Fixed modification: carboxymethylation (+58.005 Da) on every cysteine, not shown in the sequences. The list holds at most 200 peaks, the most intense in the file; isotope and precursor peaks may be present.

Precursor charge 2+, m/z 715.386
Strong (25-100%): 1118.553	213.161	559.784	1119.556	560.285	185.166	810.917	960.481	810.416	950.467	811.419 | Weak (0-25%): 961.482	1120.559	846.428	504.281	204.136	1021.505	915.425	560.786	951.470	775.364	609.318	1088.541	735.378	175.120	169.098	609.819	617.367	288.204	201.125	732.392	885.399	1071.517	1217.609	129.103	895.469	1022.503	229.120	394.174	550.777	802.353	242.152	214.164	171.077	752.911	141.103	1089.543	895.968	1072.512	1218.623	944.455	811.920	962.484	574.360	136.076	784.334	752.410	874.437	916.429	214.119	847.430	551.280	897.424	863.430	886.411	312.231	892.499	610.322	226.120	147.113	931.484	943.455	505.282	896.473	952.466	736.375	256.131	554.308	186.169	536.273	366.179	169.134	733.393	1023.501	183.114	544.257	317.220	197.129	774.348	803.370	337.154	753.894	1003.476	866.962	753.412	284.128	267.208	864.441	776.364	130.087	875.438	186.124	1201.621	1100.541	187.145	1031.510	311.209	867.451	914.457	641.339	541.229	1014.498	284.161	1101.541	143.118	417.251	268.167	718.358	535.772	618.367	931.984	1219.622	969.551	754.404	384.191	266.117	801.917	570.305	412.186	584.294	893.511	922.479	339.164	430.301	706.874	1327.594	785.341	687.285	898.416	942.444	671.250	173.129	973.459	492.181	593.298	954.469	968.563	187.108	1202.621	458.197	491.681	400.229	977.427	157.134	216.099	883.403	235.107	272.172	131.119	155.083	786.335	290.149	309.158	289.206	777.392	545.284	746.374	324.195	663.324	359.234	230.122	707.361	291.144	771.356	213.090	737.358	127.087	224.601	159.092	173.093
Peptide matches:
* LVVPASQCGSLIGK: 99%
Modifications: only the fixed ones
Theoretical neutral mass: 1428.7647 Da
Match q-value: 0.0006
Stretches of unproven order: L1-V2, G9-S10
Fragment ions: 129.103 -> y1-H2O, 130.087 -> y1-NH3, 141.103 -> internal-PA-CO, 147.113 -> y1, 169.098 -> internal-PA, 169.134 -> internal-VP-CO, 173.129 -> internal-SL-CO, 183.114 -> internal-SL-H2O, 185.166 -> a2, 186.124 -> y2-H2O, 186.169 -> a2 iso1, 187.108 -> y2-NH3, 197.129 -> internal-VP, 201.125 -> internal-SL, 204.136 -> y2, 213.161 -> b2, 214.164 -> b2 iso1, 216.099 -> internal-SQ, 256.131 -> internal-PAS, 268.167 -> internal-VPA, 312.231 -> b3, 317.220 -> y3, 384.191 -> internal-PASQ, 430.301 -> y4, 550.777 -> y11-H2O 2+, 551.280 -> y11-H2O 2+ iso1, 559.784 -> y11 2+, 560.285 -> y11 2+ iso1, 560.786 -> y11 2+ iso2, 574.360 -> y6, 609.318 -> y12 2+, 609.819 -> y12 2+ iso1, 610.322 -> y12 2+ iso2, 706.874 -> precursor-NH3 2+, 718.358 -> y7-NH3, 735.378 -> y7, 736.375 -> y7 iso1, 863.430 -> y8, 950.467 -> y9, 951.470 -> y9 iso1, 952.466 -> y9 iso2, 1021.505 -> y10, 1022.503 -> y10 iso1, 1023.501 -> y10 iso2, 1100.541 -> y11-H2O, 1101.541 -> y11-H2O iso1, 1118.553 -> y11, 1119.556 -> y11 iso1, 1120.559 -> y11 iso2

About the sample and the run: The sample was sourced from Sus scrofa. The sample: material: vocal fold; treatment: decellularized. Protease for the digest: trypsin. Acquisition was done on Orbitrap Fusion.